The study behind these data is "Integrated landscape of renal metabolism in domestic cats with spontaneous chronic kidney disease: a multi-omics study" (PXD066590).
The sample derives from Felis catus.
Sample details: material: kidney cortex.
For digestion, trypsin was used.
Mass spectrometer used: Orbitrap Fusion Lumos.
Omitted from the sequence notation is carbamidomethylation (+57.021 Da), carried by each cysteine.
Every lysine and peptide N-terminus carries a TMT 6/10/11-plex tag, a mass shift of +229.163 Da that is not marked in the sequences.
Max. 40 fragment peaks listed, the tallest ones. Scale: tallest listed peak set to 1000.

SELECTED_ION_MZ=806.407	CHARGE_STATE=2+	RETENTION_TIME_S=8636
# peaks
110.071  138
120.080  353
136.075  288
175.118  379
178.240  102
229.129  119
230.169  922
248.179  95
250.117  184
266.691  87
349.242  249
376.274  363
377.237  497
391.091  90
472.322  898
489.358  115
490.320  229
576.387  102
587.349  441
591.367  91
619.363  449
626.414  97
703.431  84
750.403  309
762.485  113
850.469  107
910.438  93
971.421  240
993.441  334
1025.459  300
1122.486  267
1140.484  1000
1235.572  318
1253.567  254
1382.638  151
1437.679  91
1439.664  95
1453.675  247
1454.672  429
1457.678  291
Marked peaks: y1 +R 175.118; y4 +LLA 472.322; y5 +D 587.349; y8 +MCD 993.441; y9 +E 1122.486; y10 +L 1235.572; b1 +F 377.237; b2 +L 490.320; b3 +E 619.363; b4 +M 750.403; b5 +C 910.438; b6 +D 1025.459; b7 +D 1140.484; b8 +L 1253.567; b10 +LA 1437.679; y2-NH3 229.129; a1 349.242; a3 591.367; int CDD 391.091; imm F 120.080; whole tag 230.169
What it could be:
  FLEMCDDLLAR: 0.99
Modified residues: only the fixed ones
Calculated monoisotopic mass: 1610.7999 Da
Bond coverage: 9 of 10
From protein: Heat shock 70 kDa protein 4 (HSPA4, A0ABI7ZTF3)
Protein's organism: Felis catus
Stretches of unproven order: L9-A10